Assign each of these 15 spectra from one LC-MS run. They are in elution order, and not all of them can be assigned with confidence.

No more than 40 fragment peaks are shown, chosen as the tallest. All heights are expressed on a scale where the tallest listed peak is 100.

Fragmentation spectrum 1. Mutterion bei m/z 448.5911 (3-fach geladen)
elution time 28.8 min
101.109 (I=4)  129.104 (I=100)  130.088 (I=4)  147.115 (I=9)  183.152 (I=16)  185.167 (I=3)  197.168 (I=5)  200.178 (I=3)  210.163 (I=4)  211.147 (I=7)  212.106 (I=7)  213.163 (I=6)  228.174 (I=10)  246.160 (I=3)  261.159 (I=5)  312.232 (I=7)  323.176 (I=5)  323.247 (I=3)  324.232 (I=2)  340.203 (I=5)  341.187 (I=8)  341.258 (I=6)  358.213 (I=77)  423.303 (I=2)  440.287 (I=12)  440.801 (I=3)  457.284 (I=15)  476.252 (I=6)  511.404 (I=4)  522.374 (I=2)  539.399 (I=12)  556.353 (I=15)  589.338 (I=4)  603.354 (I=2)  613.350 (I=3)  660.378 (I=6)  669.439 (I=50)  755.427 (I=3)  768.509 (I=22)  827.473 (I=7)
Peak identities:
- y2, 246.160
- y4, 476.252
- y5, 589.338
- b5, 613.350
- y6, 660.378
- b7, 755.427
Best candidate: LRQNTAALTEAR
How sure: probable
Close rivals: n/a
Modified residues: none | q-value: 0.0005
Further peaks fit a co-eluting peptide: KVIVVPNK, charge 2, m/z 448.81; its peaks: y1 147.115, b2 228.174, y2 261.159, b3 341.258, y3 358.213, y4 457.284, b5 539.399, y5 556.353, y6 669.439, y7 768.509

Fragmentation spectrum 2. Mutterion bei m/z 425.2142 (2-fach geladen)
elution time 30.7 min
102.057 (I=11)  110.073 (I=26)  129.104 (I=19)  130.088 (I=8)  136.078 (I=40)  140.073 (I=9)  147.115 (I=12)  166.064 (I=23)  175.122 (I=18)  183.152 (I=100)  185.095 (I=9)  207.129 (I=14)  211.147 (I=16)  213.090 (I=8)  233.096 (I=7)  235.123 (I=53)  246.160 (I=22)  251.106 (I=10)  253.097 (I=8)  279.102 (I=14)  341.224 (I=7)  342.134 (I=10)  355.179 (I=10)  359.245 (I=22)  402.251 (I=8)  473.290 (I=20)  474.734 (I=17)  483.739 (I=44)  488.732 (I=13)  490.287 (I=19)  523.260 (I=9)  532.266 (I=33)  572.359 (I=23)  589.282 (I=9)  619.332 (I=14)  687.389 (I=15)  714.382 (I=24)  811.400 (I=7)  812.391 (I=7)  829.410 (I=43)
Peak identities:
- a1, 102.057
- y1, 175.122
- b2-H2O, 213.090
- y2, 246.160
- b3-H2O, 342.134
- y3, 359.245
- y4, 490.287
- y5, 619.332
Best candidate: ETEMLAR
How sure: probable
Close rivals: n/a
Modified residues: none | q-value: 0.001

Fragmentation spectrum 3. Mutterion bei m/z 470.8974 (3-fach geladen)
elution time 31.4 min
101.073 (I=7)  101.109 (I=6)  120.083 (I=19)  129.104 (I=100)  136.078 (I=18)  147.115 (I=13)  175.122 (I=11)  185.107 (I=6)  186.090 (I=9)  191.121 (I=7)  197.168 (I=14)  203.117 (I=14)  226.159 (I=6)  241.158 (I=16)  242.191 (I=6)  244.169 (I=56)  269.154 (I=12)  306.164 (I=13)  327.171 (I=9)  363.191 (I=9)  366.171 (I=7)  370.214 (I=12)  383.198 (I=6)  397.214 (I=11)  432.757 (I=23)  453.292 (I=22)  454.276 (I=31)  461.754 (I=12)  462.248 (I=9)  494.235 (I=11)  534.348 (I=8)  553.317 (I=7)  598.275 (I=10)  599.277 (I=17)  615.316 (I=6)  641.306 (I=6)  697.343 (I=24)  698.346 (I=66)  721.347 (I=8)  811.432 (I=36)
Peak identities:
- immonium Q, 101.073
- a1, 101.109
- immonium F, 120.083
- y1-H2O, 129.104
- y1, 147.115
- b2, 226.159
- y3, 363.191
- y4, 494.235
- y5, 641.306
Best candidate: KPGEEQTFMTDK
How sure: probable
Close rivals: n/a
Modified residues: none | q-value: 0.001

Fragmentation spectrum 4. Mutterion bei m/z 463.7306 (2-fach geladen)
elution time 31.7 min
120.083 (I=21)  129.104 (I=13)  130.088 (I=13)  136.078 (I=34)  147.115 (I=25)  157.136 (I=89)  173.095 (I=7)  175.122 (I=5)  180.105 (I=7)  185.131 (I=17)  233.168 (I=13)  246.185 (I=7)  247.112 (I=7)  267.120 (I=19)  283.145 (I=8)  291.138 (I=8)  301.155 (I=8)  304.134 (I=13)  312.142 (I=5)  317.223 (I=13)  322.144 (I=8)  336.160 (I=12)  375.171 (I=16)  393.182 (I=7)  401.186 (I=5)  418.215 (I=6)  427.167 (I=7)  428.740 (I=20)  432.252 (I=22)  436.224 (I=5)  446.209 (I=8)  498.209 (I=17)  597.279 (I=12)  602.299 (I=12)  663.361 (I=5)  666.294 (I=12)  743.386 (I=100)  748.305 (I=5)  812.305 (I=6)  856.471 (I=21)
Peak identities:
- immonium F, 120.083
- y1, 175.122
- a2, 233.168
- y5, 666.294
Best candidate: LFNETM(ox)R
How sure: uncertain
Close rivals: n/a

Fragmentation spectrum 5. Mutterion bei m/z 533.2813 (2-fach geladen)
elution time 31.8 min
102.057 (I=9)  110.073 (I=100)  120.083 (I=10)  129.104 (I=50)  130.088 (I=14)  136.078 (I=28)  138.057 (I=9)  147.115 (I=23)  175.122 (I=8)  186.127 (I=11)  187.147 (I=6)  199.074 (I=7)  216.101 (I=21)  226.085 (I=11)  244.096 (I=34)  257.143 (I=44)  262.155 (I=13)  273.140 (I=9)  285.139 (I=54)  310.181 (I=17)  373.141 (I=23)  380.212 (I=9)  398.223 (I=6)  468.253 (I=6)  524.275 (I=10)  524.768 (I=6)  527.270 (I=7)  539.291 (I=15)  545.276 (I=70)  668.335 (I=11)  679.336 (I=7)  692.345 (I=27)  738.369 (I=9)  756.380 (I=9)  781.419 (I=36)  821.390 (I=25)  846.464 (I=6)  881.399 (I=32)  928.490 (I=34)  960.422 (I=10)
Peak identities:
- immonium E, 102.057
- immonium H, 110.073
- immonium F, 120.083
- y1-H2O, 129.104
- y1-NH3, 130.088
- immonium Y, 136.078
- y1, 147.115
- a2, 257.143
- b2, 285.139
- y2, 310.181
- b3-H2O, 380.212
- b3, 398.223
- y4, 468.253
- p-H2O^2, 524.275
- p-NH3^2, 524.768
- b4, 527.270
- y5, 539.291
- y6, 668.335
- b7-H2O, 738.369
- b7, 756.380
- y7, 781.419
- y8, 928.490
Best candidate: HFIEAGTYK
How sure: secure
Close rivals: n/a
Modified residues: none | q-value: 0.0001
Further peaks fit a co-eluting peptide: NEEFPGESR, charge 2, m/z 532.74; its peaks: y1 175.122, b2 244.096, y2 262.155, b3 373.141, y5 545.276, y6 692.345, y7 821.390

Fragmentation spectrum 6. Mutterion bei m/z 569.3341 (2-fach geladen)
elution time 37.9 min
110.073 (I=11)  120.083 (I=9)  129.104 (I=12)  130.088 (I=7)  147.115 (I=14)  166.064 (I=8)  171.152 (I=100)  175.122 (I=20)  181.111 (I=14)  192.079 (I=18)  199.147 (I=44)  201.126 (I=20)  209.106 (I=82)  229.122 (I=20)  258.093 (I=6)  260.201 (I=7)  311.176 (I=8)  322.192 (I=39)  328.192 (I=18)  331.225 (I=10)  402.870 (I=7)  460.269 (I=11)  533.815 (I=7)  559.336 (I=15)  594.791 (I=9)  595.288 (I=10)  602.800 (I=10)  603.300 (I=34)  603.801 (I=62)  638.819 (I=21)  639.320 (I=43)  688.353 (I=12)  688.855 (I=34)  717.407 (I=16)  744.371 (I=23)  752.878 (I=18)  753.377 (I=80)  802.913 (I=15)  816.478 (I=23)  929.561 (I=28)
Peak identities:
- immonium H, 110.073
- y1-H2O, 129.104
- y1-NH3, 130.088
- y1, 147.115
- a2, 181.111
- b2, 209.106
- y2, 260.201
- b3, 322.192
- b5-H2O, 460.269
- y10^2, 533.815
- y5, 559.336
- y7, 717.407
- y8, 816.478
- y9, 929.561
Best candidate: AHLVGTPAMIK
How sure: secure
Close rivals: n/a
Modified residues: none | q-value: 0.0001

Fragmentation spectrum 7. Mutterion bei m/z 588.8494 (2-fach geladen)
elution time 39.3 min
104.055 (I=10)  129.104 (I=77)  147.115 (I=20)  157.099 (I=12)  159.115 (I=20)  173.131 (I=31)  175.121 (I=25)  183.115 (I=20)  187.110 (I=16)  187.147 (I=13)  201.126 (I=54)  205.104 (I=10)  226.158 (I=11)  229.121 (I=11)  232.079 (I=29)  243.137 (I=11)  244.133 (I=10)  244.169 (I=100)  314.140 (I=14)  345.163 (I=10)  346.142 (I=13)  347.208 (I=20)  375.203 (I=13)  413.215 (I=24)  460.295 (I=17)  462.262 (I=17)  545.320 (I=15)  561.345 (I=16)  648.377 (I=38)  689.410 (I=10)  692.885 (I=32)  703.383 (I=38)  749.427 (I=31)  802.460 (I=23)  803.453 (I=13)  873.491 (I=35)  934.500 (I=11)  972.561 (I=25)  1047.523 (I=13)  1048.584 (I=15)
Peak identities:
- y1-H2O, 129.104
- y1, 147.115
- y2-NH3, 244.133
- y3, 375.203
- b4, 462.262
- b6, 689.410
- y9, 1048.584
Best candidate: KGYINLINNK
How sure: probable
Close rivals: n/a
Modified residues: none | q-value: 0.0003

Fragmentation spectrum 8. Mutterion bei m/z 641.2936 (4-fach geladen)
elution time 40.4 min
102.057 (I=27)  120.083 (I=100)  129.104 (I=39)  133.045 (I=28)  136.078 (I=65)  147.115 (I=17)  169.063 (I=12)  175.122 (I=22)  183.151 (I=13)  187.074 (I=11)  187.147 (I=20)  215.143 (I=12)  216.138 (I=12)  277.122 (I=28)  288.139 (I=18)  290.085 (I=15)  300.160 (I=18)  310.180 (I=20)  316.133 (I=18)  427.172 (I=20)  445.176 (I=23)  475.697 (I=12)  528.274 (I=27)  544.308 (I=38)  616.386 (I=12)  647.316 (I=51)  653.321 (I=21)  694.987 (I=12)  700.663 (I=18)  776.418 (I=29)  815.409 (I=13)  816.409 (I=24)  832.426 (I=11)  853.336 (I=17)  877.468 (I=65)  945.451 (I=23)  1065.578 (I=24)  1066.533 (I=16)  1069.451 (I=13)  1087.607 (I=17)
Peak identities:
- a1, 102.057
- immonium F, 120.083
- immonium C(cam), 133.045
- b2-H2O, 169.063
- y1, 175.122
- b2, 187.074
- int(LT-CO), 187.147
- int(LT), 215.143
- int(FE), 277.122
- int(EC(cam)), 290.085
- b3-H2O, 316.133
- b4-H2O, 445.176
- y9^2, 544.308
- y5, 616.386
- y16^3, 647.316
- y17^3, 700.663
- y6, 776.418
- y7, 877.468
- y9, 1087.607
Best candidate: EGFEC(cam)PEC(cam)HNTNPLTC(cam)DVVKR
How sure: probable
Close rivals: n/a
Modified residues: carbamidomethylation on C5, carbamidomethylation on C8 and carbamidomethylation on C16 | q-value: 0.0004

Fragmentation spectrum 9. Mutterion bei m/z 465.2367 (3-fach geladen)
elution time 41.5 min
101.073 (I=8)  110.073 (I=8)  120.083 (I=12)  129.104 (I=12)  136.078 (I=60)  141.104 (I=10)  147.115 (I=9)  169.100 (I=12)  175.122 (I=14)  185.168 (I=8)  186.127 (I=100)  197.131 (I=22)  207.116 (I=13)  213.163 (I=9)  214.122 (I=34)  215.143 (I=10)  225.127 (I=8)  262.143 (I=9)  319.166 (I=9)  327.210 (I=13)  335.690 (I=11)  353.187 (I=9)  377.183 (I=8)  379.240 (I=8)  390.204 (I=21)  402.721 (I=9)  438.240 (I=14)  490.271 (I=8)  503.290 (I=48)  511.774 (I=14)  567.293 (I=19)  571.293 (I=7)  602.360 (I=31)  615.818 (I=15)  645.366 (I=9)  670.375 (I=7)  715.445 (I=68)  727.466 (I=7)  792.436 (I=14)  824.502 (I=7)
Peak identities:
- immonium H, 110.073
- immonium F, 120.083
- immonium Y, 136.078
- y1, 175.122
- a2, 207.116
- y9-H2O^2, 571.293
- y10^2, 615.818
- y5, 645.366
- y6, 792.436
Best candidate: YAETHFEVLER
How sure: probable
Close rivals: n/a
Modified residues: none | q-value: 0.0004

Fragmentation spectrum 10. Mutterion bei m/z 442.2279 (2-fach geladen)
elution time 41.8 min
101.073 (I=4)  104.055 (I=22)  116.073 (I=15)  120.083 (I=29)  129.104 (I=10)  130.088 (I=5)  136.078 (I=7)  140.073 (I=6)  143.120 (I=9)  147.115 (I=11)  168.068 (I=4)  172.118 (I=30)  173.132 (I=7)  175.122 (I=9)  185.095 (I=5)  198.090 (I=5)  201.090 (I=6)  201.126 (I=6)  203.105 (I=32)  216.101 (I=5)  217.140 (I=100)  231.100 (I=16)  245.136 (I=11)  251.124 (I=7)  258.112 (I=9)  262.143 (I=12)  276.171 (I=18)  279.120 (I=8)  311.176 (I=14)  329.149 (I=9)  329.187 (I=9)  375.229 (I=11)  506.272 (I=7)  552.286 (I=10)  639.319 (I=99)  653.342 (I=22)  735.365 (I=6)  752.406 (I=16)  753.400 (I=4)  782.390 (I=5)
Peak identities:
- immonium M, 104.055
- immonium F, 120.083
- int(IS-CO), 173.132
- y1, 175.122
- int(IS), 201.126
- a2, 217.140
- b2, 245.136
- y2, 276.171
- y4, 552.286
- y5, 639.319
- y6, 752.406
Best candidate: MISFETR
How sure: secure
Close rivals: n/a
Modified residues: none | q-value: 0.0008
Further peaks fit a co-eluting peptide: TEFMLDK, charge 2, m/z 442.22; its peaks: y1 147.115, b2 231.100, y2 262.143, y3 375.229, y4 506.272, y5 653.342, y6 782.390

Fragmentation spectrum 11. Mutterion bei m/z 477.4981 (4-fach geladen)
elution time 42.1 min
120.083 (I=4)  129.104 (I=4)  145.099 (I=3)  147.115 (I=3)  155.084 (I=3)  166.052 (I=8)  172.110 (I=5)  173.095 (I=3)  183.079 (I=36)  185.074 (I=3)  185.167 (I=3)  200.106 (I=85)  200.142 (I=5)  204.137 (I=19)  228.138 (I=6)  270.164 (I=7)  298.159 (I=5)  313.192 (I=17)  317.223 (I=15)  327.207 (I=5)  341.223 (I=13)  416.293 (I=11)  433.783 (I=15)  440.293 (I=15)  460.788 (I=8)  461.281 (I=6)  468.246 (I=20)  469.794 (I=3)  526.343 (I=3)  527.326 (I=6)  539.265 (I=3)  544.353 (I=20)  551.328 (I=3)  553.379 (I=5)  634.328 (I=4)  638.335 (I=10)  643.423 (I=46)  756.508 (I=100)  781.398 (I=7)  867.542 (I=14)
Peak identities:
- y5-H2O, 539.265
Best candidate: QETHLPVMVDVTHSTGR
How sure: uncertain
Close rivals: n/a

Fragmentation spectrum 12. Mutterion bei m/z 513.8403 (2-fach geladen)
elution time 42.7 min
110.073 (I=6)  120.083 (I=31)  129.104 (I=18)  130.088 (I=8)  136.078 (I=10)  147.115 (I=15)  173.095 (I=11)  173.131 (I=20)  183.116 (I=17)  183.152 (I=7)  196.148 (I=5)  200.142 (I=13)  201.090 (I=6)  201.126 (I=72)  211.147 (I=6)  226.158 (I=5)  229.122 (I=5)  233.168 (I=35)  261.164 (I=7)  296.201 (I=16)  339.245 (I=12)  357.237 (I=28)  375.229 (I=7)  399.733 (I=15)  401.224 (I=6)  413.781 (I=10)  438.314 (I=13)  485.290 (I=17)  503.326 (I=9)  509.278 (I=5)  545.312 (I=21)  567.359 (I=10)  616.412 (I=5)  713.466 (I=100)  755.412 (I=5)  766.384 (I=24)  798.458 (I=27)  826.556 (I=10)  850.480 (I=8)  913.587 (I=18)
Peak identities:
- y1-H2O, 129.104
- y1-NH3, 130.088
- y1, 147.115
- a2, 173.131
- b2-H2O, 183.116
- int(IP-CO), 183.152
- b2, 201.126
- int(IP), 211.147
- int(VE), 229.122
- b3-H2O, 296.201
- int(PIK), 339.245
- y6^2, 357.237
- y3, 375.229
- y7^2, 413.781
- int(PIKV), 438.314
- y4, 503.326
- int(PIKVE), 567.359
- y5, 616.412
- y6, 713.466
- y7, 826.556
- y8, 913.587
Best candidate: ISIPIKVEK
How sure: secure
Close rivals: n/a
Modified residues: none | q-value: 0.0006

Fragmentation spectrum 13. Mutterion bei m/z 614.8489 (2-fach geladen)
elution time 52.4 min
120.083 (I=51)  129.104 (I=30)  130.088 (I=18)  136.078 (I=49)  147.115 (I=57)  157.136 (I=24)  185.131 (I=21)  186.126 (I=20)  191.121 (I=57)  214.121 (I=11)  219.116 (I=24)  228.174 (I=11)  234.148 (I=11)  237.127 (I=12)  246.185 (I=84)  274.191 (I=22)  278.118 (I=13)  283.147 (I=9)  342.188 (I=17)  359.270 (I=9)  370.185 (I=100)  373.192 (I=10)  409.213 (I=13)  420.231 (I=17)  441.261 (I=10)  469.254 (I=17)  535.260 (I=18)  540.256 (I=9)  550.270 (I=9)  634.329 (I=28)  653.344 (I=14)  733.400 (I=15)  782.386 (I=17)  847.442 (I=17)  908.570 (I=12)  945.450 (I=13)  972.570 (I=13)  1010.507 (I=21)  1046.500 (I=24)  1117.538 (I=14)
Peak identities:
- y2, 274.191
- y6-NH3^2, 373.192
- y8, 972.570
Best candidate: QQPLM(ox)LLDVR
How sure: uncertain
Close rivals: n/a

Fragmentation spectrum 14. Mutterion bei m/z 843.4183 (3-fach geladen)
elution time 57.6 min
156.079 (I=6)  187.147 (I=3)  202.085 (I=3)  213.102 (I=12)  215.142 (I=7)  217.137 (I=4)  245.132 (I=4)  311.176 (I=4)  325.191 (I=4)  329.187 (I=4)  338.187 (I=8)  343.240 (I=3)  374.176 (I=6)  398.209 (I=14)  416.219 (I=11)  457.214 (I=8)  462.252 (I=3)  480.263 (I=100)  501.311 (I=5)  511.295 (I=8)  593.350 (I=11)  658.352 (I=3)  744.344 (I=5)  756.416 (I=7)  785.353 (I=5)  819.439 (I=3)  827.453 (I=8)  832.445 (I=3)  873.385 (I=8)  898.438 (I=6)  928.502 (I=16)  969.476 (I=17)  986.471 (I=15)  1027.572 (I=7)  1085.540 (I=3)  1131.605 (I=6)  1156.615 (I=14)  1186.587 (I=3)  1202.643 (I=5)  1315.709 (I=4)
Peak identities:
- y2, 338.187
- y5, 744.344
- b8, 785.353
- y6, 873.385
- b9, 898.438
- b10, 969.476
- y7, 986.471
- y8, 1085.540
- y9, 1186.587
Best candidate: TASHSTEALAPFETVIEQYDYR
How sure: probable
Close rivals: n/a
Modified residues: none | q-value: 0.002

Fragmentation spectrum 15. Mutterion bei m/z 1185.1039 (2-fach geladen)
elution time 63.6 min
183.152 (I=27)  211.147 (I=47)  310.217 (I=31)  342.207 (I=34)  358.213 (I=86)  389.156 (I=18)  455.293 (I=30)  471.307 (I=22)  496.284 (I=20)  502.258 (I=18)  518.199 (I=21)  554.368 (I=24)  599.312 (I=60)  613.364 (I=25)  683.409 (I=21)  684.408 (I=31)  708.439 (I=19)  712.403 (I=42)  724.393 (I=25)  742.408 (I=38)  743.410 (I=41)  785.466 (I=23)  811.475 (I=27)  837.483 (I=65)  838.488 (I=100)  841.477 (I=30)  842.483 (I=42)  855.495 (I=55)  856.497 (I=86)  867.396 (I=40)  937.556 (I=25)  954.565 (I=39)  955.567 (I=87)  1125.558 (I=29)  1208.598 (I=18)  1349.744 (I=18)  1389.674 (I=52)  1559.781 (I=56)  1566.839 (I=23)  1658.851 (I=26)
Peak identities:
- y3, 358.213
- b3, 389.156
- b4, 518.199
- y12-H2O^2, 724.393
- y13, 1566.839
Best candidate: MEQEWVTNELINTFYLPNK
How sure: uncertain
Close rivals: n/a

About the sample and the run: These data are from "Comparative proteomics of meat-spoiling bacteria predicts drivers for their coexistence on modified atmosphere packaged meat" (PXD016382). Sample conditions: material: bacterial cells; medium: meat simulation medium; time: exponential growth phase. The protein sample was treated with trypsin for digestion. Acquired on Q Exactive HF-X with HCD.